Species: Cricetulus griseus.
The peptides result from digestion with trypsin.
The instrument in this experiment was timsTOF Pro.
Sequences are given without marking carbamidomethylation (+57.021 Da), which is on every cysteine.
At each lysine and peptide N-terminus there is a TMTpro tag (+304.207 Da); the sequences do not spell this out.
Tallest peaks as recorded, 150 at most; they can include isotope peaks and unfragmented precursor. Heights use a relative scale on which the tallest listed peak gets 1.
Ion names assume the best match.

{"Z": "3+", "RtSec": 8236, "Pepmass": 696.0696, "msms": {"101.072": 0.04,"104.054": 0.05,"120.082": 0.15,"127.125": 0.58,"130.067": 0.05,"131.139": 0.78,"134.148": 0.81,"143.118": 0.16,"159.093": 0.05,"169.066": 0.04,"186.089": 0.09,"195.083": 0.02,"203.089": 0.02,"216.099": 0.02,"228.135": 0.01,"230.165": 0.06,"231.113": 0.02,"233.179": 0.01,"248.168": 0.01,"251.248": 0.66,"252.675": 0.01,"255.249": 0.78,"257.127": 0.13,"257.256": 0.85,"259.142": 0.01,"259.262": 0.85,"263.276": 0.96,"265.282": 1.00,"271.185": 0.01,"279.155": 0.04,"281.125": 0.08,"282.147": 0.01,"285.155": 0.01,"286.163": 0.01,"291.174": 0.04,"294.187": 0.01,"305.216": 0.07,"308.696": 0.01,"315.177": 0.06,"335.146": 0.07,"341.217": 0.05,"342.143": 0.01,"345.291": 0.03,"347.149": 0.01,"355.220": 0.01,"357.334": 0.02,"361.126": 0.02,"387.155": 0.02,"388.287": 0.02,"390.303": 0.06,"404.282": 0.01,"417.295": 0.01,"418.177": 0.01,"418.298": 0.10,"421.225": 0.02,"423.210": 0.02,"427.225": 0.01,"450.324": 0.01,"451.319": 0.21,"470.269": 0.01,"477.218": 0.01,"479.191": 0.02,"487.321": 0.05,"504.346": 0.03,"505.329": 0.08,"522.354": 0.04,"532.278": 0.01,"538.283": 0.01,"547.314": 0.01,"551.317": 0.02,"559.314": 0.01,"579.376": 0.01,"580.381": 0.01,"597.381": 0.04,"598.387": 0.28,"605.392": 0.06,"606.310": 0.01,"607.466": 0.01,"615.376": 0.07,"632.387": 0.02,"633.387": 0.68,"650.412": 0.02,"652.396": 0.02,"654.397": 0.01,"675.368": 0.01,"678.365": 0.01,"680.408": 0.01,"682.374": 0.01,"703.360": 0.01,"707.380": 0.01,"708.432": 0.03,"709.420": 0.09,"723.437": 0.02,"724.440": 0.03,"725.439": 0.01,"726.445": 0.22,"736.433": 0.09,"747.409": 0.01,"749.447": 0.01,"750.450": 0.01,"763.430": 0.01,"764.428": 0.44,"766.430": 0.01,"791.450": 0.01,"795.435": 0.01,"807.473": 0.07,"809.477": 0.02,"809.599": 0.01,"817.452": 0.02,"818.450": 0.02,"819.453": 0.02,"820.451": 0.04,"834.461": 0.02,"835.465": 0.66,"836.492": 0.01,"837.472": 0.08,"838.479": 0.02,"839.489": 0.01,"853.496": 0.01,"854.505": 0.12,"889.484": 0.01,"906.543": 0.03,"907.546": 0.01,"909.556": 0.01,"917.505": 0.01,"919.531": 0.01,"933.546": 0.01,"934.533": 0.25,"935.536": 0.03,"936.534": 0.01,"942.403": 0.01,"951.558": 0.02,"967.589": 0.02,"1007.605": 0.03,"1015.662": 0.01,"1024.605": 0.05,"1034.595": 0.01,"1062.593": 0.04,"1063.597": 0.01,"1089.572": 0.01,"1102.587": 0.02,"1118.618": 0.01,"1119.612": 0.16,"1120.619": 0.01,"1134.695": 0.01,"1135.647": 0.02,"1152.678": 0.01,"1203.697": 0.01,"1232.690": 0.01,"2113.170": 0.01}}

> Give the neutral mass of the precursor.
2085.187 Da, i.e. (m/z − 1.00728) × 3.

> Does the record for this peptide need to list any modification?
Nope.

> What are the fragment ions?
451.32 y1, 598.39 y2, 726.45 y3, 854.51 y4, 967.59 y5, 1024.61 y6, 418.30 b1, 505.33 b2, 633.39 b3, 764.43 b4, 835.47 b5, 934.53 b6, 1062.59 b7, 1119.61 b8, 1232.69 b9, 580.38 y2-H2O, 708.43 y3-H2O, 709.42 y3-NH3, 837.47 y4-NH3, 1135.65 y7-NH3, 487.32 b2-H2O, 615.38 b3-H2O, 817.45 b5-H2O, 917.51 b6-NH3, 1102.59 b8-NH3, 390.30 a1, 605.39 a3, 736.43 a4, 807.47 a5, 906.54 a6, 1034.60 a7, 285.16 internal VQG, 418.18 internal SQMA, 101.07 immonium Q, 104.05 immonium M, 120.08 immonium F, 305.22 whole tag, 127.13 tag reporter, 131.14 tag reporter, 134.15 tag reporter, 818.45 b5-H2O isotope, 838.48 y4-NH3 isotope, 839.49 y4-NH3 2nd isotope, 907.55 a6 isotope, 935.54 b6 isotope, 936.53 b6 2nd isotope, 1063.60 b7 isotope, 1120.62 b8 isotope

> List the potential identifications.
LSQMAVQGLQQFK
How sure: 99%
Looks chimeric with: VFTAIANQPWAQK, charge 3, m/z 694.74; its peaks: 579.38 y2, 650.41 y3, 652.40 b3, 723.44 b4, 836.49 y4, 933.55 y5